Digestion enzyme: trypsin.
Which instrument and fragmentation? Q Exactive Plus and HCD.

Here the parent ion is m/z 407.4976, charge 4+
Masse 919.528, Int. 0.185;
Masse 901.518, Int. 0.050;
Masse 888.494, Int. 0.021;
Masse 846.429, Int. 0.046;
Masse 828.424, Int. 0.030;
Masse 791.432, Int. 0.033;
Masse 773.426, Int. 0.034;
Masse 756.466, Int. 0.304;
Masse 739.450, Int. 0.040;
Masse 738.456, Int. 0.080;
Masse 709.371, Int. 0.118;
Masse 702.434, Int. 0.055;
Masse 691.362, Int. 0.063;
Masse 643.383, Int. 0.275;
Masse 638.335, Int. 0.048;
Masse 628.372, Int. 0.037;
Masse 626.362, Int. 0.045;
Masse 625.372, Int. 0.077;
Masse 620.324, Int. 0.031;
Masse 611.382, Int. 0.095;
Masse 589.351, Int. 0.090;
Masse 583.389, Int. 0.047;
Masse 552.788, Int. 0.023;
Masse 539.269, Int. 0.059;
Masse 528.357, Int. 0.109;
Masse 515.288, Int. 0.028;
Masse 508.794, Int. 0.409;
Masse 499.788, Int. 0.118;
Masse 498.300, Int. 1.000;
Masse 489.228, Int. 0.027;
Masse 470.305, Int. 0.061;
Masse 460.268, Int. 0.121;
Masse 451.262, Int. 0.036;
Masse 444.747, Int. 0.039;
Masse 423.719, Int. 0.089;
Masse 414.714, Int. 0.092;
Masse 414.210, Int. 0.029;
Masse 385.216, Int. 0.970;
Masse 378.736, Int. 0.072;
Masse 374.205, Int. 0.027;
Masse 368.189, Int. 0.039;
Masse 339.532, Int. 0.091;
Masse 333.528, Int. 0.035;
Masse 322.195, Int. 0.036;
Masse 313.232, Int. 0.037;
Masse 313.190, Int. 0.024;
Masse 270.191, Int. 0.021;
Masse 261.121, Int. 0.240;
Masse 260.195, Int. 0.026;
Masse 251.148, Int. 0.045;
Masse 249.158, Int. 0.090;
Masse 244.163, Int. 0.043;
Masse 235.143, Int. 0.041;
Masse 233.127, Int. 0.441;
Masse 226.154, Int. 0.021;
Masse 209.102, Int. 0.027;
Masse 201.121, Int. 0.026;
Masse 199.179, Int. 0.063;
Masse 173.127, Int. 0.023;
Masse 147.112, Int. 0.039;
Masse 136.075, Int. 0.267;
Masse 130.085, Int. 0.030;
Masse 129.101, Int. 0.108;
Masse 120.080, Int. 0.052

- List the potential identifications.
  RLDLLPYLDRKPK - 99%

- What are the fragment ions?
  147.112 y1 +K, 244.163 y2 +P, 528.357 y4 +RK, 643.383 y5 +D, 322.195 y5^2+, 756.466 y6 +L, 378.736 y6^2+, 919.528 y7 +Y, 460.268 y7^2+, 508.794 y8^2+ +P, 339.532 y8^3+, 270.191 b2 +RL, 385.216 b3 +D, 498.300 b4 +L, 611.382 b5 +L, 129.101 y1-H2O, 130.085 y1-NH3, 226.154 y2-H2O, 625.372 y5-H2O, 626.362 y5-NH3, 313.190 y5-H2O^2+, 738.456 y6-H2O, 901.518 y7-H2O, 451.262 y7-H2O^2+, 499.788 y8-H2O^2+, 368.189 b3-NH3, 470.305 a4, 583.389 a5, 233.127 int PY-CO, 261.121 int PY, 374.205 int LPY, 489.228 int PYLD, 773.426 int PYLDRK, 136.075 Y immonium